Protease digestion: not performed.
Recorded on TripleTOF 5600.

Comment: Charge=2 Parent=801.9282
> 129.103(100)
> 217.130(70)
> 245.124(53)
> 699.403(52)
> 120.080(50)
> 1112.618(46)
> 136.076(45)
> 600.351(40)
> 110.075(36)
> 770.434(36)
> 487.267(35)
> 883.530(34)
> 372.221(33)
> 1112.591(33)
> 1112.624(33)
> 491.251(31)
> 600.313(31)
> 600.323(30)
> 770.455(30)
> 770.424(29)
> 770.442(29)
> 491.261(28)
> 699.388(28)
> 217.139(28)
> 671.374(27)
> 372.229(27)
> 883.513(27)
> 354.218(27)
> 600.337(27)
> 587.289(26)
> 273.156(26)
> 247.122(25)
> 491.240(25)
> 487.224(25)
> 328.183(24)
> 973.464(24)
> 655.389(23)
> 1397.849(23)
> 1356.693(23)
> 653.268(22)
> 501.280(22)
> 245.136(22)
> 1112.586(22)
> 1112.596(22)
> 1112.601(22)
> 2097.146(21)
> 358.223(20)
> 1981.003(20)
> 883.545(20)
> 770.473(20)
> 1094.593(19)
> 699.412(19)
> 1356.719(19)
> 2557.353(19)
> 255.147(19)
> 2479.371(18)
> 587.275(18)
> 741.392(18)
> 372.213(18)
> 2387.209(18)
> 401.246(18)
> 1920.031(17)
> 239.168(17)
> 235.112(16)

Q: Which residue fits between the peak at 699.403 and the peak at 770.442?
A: Spacing 71.039 -> alanine (A), residue mass 71.037.

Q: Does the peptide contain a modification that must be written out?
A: No, there is none to report.

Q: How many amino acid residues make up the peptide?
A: It contains 15 residues.

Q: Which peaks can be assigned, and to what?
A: 491.25 = y4 | 273.16 = b3 +SGK | 372.22 = b4 +V | 600.34 = b6 +DI | 699.40 = b7 +V | 770.44 = b8 +A | 883.53 = b9 +I | 1112.60 = b11 +ND | 1356.72 = b13 +PF | 255.15 = b3-H2O | 354.22 = b4-H2O | 1094.59 = b11-H2O | 328.18 = int(VDI) | 120.08 = Imm-F

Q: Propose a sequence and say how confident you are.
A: SGKVDIVAINDPFID - 0.99

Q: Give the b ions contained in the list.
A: b3, b4, b6, b7, b8, b9, b11 and b13.

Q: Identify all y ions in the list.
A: y4.

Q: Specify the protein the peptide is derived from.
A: Glyceraldehyde-3-phosphate dehydrogenase (GAPDH, P04406), residues 25 to 39.